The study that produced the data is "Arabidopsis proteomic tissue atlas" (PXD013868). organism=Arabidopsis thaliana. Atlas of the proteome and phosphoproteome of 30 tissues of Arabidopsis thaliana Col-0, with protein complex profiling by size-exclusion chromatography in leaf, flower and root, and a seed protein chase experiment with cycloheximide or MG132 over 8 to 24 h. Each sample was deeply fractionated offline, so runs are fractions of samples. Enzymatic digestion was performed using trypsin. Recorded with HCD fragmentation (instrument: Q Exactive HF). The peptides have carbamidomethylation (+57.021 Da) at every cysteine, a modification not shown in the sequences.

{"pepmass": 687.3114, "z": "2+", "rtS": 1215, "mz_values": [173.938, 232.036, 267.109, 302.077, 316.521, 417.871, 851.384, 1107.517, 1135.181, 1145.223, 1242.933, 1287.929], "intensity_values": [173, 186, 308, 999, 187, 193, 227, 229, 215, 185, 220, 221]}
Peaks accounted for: 1107.517 y10+, 267.109 b2+
Rank 1: EHSTQEGSLEEK [toss-up, 60%] / none of these [toss-up, 40%]